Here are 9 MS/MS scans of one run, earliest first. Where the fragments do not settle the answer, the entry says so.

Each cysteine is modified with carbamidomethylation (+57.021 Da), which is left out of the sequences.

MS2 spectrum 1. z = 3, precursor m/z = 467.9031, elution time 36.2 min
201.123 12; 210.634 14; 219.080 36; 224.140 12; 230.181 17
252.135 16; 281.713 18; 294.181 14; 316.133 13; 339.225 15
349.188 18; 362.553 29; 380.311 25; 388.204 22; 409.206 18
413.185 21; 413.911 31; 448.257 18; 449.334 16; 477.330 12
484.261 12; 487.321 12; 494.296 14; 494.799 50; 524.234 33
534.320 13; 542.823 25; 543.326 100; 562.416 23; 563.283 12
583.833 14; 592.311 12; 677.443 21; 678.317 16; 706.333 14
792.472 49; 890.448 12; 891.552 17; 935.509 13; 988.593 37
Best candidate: M(ox)APPVDDLS(ph)PK(+4)K(+4)
P(correct): 99%
Formula: C57H89[2H]8N14O22PS
Cleavages seen: 5 of 11
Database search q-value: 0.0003
From protein: PHD finger protein 3 (PHF3, Q92576)
Protein positions: 1125-1136
Measured neutral mass: 1400.687 Da
Fragment annotation:
m/z 380.311: y3
m/z 890.448: y7
m/z 592.311: y10^2+
m/z 219.080: b2
m/z 316.133: b3
m/z 413.185: b4
m/z 449.334: y4-98
m/z 562.416: y5-98
m/z 281.713: y5-98^2+
m/z 677.443: y6-98
m/z 339.225: y6-98^2+
m/z 792.472: y7-98
m/z 988.593: y9-98
m/z 494.799: y9-98^2+
m/z 543.326: y10-98^2+
m/z 252.135: b3-64
m/z 349.188: b4-64
m/z 448.257: b5-64
m/z 563.283: b6-64
m/z 230.181: int PK(+4)
m/z 294.181: int PPV
m/z 409.206: int PPVD
m/z 524.234: int PPVDD

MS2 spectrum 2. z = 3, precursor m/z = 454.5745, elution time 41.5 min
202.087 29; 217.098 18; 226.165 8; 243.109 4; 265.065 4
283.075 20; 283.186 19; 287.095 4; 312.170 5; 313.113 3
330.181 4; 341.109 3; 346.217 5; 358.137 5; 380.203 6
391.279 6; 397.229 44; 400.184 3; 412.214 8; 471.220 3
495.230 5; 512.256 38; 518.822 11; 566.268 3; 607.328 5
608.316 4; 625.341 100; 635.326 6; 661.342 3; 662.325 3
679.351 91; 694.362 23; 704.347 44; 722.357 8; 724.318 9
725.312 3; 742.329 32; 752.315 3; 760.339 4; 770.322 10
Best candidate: unidentified
Measured neutral mass: 1360.702 Da

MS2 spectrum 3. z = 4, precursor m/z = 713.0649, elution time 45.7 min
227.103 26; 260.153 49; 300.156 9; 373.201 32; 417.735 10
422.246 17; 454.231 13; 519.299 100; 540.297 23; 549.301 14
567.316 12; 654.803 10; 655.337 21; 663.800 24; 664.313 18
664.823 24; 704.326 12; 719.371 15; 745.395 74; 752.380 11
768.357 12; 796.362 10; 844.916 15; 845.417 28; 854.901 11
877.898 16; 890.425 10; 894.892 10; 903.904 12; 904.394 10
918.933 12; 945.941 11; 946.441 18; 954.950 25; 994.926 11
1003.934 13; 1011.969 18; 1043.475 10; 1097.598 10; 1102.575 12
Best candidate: R(+6)R(+6)EEGPPPPS(ph)PDGAS(ph)SDAEPEPPSGR(+6)
P(correct): 50%
Could also be: R(+6)R(+6)EEGPPPPS(ph)PDGASS(ph)DAEPEPPSGR(+6) (40%)
From protein: Structural maintenance of chromosomes protein 4 (SMC4, Q9NTJ3)
Protein positions: 13-38
Measured neutral mass: 2848.230 Da
Fragment annotation (first sequence):
m/z 422.246: y4
m/z 519.299: y5
m/z 260.153: y5^2+
m/z 745.395: y7
m/z 373.201: y7^2+
m/z 417.735: b7^2+
m/z 704.326: b12^2+
m/z 768.357: b14^2+
m/z 1043.475: y10-17
m/z 1097.598: b10-98
m/z 549.301: b10-98^2+
m/z 655.337: b12-98^2+
m/z 719.371: b14-98^2+
m/z 903.904: b17-98^2+
m/z 1003.934: b19-98^2+
m/z 227.103: int EP

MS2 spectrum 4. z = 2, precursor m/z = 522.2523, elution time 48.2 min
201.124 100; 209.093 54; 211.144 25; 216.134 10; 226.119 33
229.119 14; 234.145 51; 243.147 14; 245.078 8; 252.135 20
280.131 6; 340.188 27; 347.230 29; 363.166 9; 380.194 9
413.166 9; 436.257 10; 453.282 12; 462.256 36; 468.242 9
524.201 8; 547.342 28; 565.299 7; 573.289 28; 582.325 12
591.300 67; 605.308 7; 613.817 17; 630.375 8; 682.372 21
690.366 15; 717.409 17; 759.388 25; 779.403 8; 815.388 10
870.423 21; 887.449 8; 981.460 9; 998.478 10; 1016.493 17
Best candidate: DLST(ph)PGLEK(+4)
P(correct): 40%
Could also be: DLS(ph)TPGLEK(+4) (20%); another sequence or form (40%)
Measured neutral mass: 1042.490 Da
Fragment annotation (first sequence):
m/z 547.342: y5
m/z 815.388: y7
m/z 229.119: b2
m/z 630.375: y6-98
m/z 717.409: y7-98
m/z 201.124: a2

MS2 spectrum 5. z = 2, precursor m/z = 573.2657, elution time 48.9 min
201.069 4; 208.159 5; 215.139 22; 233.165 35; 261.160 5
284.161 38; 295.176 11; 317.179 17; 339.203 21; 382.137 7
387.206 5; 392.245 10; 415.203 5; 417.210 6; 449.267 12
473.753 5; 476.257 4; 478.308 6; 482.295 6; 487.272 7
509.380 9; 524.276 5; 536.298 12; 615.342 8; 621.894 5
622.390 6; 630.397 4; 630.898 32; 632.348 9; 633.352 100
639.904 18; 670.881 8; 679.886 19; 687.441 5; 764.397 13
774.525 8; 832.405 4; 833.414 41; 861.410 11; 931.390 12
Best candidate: TLS(ph)MPSGPSGK(+4)
P(correct): 99%
Formula: C44H73[2H]4N12O19PS
Cleavages seen: 7 of 10
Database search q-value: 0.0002
From protein: Guanine nucleotide exchange factor subunit RIC1 (RIC1, Q4ADV7)
Protein positions: 1035-1045
Measured neutral mass: 1144.517 Da
Fragment annotation:
m/z 208.159: y2
m/z 392.245: y4
m/z 449.267: y5
m/z 536.298: y6
m/z 633.352: y7
m/z 317.179: y7^2+
m/z 764.397: y8
m/z 931.390: y9
m/z 215.139: b2
m/z 382.137: b3
m/z 615.342: y7-18
m/z 833.414: y9-98
m/z 417.210: y9-98^2+
m/z 473.753: y10-98^2+
m/z 284.161: b3-98
m/z 415.203: b4-98
m/z 524.276: prec-98^2+

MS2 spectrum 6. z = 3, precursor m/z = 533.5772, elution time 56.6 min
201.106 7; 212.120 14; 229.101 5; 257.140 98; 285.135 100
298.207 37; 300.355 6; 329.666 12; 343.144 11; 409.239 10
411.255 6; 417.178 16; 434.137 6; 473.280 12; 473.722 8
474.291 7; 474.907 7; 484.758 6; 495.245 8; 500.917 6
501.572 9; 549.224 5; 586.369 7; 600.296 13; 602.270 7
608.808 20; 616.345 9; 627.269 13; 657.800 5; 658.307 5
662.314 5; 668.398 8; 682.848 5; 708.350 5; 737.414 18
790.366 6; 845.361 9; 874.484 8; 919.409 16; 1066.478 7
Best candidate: HFPMNHS(ph)LQEFK(+4)
P(correct): 99%
Formula: C69H96[2H]4N19O21PS
Cleavages seen: 4 of 11
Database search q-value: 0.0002
From protein: Phosphatidylinositol 3,4,5-trisphosphate-dependent Rac exchanger 1 protein (PREX1, Q8TCU6)
Protein positions: 1250-1261
Measured neutral mass: 1597.710 Da
Fragment annotation:
m/z 298.207: y2
m/z 668.398: y5
m/z 657.800: y10^2+
m/z 285.135: b2
m/z 627.269: b5
m/z 409.239: y3-18
m/z 737.414: y6-98
m/z 874.484: y7-98
m/z 608.808: y10-98^2+
m/z 417.178: b7-98^2+
m/z 473.722: b8-98^2+
m/z 602.270: b10-98^2+
m/z 257.140: a2
m/z 500.917: prec-98^3+
m/z 201.106: int PM-28
m/z 229.101: int PM
m/z 343.144: int PMN
m/z 658.307: y10^2+ iso1

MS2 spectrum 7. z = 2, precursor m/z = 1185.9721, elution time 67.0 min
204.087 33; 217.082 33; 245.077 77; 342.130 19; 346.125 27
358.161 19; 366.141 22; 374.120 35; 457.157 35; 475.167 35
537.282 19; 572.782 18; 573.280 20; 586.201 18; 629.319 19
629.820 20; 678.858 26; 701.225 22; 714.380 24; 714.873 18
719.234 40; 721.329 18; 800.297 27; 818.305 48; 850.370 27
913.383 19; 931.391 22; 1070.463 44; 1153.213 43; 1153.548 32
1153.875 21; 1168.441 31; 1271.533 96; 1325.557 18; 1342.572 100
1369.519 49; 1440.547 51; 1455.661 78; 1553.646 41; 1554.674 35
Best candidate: DEETEDVLASNGYES(ph)DEQEK(+4)
P(correct): 99%
Formula: C92H136[2H]4N23O48P
Cleavages seen: 9 of 19
From protein: Syndetin (VPS50, Q96JG6)
Protein positions: 532-551
Measured neutral mass: 2369.930 Da
Fragment annotation:
m/z 537.282: y4
m/z 1168.441: y9
m/z 1369.519: y11
m/z 1440.547: y12
m/z 1553.646: y13
m/z 245.077: b2
m/z 374.120: b3
m/z 475.167: b4
m/z 719.234: b6
m/z 818.305: b7
m/z 931.391: b8
m/z 721.329: y6-98
m/z 850.370: y7-98
m/z 1070.463: y9-98
m/z 1271.533: y11-98
m/z 1342.572: y12-98
m/z 1455.661: y13-98
m/z 457.157: b4-18
m/z 586.201: b5-18
m/z 701.225: b6-18
m/z 800.297: b7-18
m/z 913.383: b8-18
m/z 217.082: a2
m/z 346.125: a3

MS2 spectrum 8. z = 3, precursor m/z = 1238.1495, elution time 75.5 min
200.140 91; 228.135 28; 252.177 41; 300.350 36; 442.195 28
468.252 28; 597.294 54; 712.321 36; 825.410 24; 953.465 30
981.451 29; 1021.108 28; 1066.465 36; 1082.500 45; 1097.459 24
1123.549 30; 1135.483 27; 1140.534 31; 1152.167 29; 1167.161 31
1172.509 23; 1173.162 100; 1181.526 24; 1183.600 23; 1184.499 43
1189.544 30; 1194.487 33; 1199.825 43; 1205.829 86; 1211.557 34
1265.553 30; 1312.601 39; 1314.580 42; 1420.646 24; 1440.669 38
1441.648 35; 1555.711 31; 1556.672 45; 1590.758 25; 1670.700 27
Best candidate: NIDDAS(ph)QM(ox)DLFHR(+6)DS(ph)DDDQTEEQLDESEAR(+6)
P(correct): 90%
Formula: C128[13C]12H216N42O70P2S
Cleavages seen: 12 of 29
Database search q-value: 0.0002
From protein: Claspin (CLSPN, Q9HAW4)
Protein positions: 1142-1171
Measured neutral mass: 3711.427 Da
Fragment annotation:
m/z 252.177: y2
m/z 468.252: y4
m/z 597.294: y5
m/z 712.321: y6
m/z 825.410: y7
m/z 953.465: y8
m/z 1082.500: y9
m/z 1211.557: y10
m/z 1312.601: y11
m/z 1440.669: y12
m/z 1670.700: y14
m/z 228.135: b2
m/z 1066.465: y18-98^2+
m/z 200.140: a2

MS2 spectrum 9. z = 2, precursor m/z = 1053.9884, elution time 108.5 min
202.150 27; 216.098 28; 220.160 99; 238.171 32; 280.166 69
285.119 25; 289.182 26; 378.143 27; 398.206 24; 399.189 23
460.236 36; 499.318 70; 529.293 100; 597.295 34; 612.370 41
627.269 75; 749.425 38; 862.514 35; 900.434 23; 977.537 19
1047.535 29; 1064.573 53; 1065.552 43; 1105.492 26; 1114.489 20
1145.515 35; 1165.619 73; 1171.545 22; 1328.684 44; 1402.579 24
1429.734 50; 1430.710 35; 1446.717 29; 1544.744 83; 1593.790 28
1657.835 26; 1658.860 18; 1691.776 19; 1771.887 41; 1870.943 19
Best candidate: QSSIFGGADVGFSGGIPS(ph)PDK(+4)
P(correct): 90%
Formula: C89H132[2H]4N23O34P
Cleavages seen: 4 of 20
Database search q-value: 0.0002
From protein: UV radiation resistance-associated gene protein (UVRAG, Q9P2Y5)
Protein positions: 481-501
Measured neutral mass: 2105.962 Da
Fragment annotation:
m/z 627.269: y5
m/z 1145.515: y11
m/z 1691.776: y17
m/z 216.098: b2
m/z 529.293: y5-98
m/z 1047.535: y11-98
m/z 1446.717: y16-98
m/z 1593.790: y17-98
m/z 285.119: b3-18
m/z 398.206: b4-18
m/z 399.189: b4-17
m/z 378.143: int IPS(ph)

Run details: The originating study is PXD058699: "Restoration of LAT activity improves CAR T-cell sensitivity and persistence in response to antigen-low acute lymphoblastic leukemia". The sample was taken from Homo sapiens. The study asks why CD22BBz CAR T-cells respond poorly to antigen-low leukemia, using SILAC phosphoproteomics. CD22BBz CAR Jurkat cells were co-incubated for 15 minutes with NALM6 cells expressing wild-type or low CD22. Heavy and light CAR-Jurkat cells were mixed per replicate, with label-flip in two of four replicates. Enzyme used for proteolysis: trypsin. Instrument used: Q Exactive HF-X. Fragmentation used: HCD.